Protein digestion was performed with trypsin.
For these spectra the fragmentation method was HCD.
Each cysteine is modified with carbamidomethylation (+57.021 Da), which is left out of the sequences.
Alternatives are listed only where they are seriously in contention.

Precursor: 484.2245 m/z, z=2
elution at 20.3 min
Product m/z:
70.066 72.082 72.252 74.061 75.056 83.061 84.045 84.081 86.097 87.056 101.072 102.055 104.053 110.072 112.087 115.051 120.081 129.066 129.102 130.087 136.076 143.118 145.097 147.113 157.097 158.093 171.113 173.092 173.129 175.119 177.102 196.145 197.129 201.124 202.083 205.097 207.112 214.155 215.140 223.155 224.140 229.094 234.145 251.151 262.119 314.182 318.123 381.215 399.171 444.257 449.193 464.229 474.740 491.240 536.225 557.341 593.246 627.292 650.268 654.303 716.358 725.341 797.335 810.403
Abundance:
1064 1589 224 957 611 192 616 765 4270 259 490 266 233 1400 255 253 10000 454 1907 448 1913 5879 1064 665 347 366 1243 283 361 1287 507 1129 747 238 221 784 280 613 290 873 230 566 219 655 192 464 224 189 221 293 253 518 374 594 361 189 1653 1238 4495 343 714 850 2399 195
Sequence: GIFGGSNCR, very strong, 99%
PTMs: only the fixed ones | Formula: C39H62N14O13S | Monoisotopic mass: 966.4341 Da | Precursor error: +0.3 ppm | Matched intensity: 56% | Bond coverage: 6 of 8
Peak annotations: 120.081 -> imm F | 143.118 -> a2 | 650.268 -> y6 | 86.097 -> imm L/I | 797.335 -> y7 | 593.246 -> y5 | 175.119 -> y1 | 171.113 -> b2 | 205.097 -> int. FG | 177.102 -> int. FG-CO | 158.093 -> y1-NH3 | 536.225 -> y4 | 87.056 -> imm N | 112.087 -> imm R-NH3 | 449.193 -> y3 | 115.051 -> int. GG | 318.123 -> y2-NH3 | 202.083 -> int. SN | 399.171 -> y7++ | 262.119 -> int. FGG